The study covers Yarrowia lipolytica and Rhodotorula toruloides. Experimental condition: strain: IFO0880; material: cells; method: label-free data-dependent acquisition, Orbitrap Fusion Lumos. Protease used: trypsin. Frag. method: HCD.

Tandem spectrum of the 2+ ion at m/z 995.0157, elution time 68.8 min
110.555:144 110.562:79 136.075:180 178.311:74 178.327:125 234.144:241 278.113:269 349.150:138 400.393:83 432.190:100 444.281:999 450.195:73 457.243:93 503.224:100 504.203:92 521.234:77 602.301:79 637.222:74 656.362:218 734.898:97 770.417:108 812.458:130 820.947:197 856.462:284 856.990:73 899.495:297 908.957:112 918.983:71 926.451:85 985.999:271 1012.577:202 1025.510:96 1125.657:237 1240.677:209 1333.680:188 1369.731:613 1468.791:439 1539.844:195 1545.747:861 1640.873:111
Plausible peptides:
* YNATAVEDLISRPDPLSK - near certain
Modifications: none | Molecular formula: C87H141N23O30 | Mass error: -2.3 ppm | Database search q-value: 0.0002 | Precursor neutral mass: 1988.017 Da | Cleavage: one end was not made by the enzyme | Residues the ladder does not order: Y1-N2, P13-D14, P15-L16, S17-K18
Fragment matches: 234.144 -> y2, 444.281 -> y4, 656.362 -> y6, 812.458 -> y7, 899.495 -> y8, 1012.577 -> y9, 1125.657 -> y10, 1240.677 -> y11, 1369.731 -> y12, 1468.791 -> y13, 734.898 -> y13++, 1539.844 -> y14, 770.417 -> y14++, 1640.873 -> y15, 820.947 -> y15++, 856.462 -> y16++, 278.113 -> b2, 349.150 -> b3, 450.195 -> b4, 521.234 -> b5, 1333.680 -> b12, 1545.747 -> b14, 432.190 -> b4-H2O, 503.224 -> b5-H2O, 504.203 -> b5-NH3, 602.301 -> b6-H2O, 985.999 -> prec-H2O++, 136.075 -> immonium Y